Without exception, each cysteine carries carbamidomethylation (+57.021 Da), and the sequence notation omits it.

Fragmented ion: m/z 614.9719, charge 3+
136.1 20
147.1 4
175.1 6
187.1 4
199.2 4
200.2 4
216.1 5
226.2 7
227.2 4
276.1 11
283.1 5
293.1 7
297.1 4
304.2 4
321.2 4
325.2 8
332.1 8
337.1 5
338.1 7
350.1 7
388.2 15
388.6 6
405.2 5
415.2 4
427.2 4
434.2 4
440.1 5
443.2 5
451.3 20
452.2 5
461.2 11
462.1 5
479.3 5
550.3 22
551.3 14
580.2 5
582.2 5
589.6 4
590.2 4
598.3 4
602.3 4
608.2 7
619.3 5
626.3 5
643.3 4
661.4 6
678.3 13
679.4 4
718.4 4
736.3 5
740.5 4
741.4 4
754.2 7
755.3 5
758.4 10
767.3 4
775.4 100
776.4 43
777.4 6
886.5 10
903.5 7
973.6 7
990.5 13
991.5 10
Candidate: EGYEFQVSQPQVIYR
Chance of being right: 99%
Modified residues: none
Theoretical neutral mass: 1841.8948 Da
Error: -0.5 ppm
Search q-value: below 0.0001
Source protein: Large ribosomal subunit assembly factor BipA (bipA, Q10WE5)
Position in protein: 376-390
Taxon: Trichodesmium erythraeum
Matched peaks:
136.1 20 immonium Y
147.1 4 unknown
175.1 6 y1
187.1 4 b2
199.2 4 unknown
200.2 4 unknown
216.1 5 unknown
226.2 7 unknown
227.2 4 unknown
276.1 11 y4++
283.1 5 unknown
293.1 7 unknown
297.1 4 unknown
304.2 4 unknown
321.2 4 y2-NH3
325.2 8 unknown
332.1 8 b3-H2O
337.1 5 unknown
338.1 7 y2
350.1 7 b3
388.2 15 y6++
388.6 6 unknown
405.2 5 unknown
415.2 4 unknown
427.2 4 b7++
434.2 4 y3-NH3
440.1 5 unknown
443.2 5 unknown
451.3 20 y3
452.2 5 unknown
461.2 11 b4-H2O
462.1 5 unknown
479.3 5 b4
550.3 22 y4
551.3 14 unknown
580.2 5 unknown
582.2 5 unknown
589.6 4 unknown
590.2 4 unknown
598.3 4 unknown
602.3 4 unknown
608.2 7 b5-H2O
619.3 5 unknown
626.3 5 b5
643.3 4 unknown
661.4 6 y5-NH3
678.3 13 y5
679.4 4 y5 M+1
718.4 4 unknown
736.3 5 b6-H2O
740.5 4 unknown
741.4 4 unknown
754.2 7 b6
755.3 5 b6 M+1
758.4 10 y6-NH3
767.3 4 unknown
775.4 100 y6
776.4 43 y6 M+1
777.4 6 unknown
886.5 10 y7-NH3
903.5 7 y7
973.6 7 unknown
990.5 13 y8
991.5 10 y8 M+1

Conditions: Material from Trichodesmium erythraeum IMS101 was analysed. The protein sample was treated with trypsin for digestion. The instrument in this experiment was Orbitrap Fusion. Fragment tolerance: 0.5 m/z.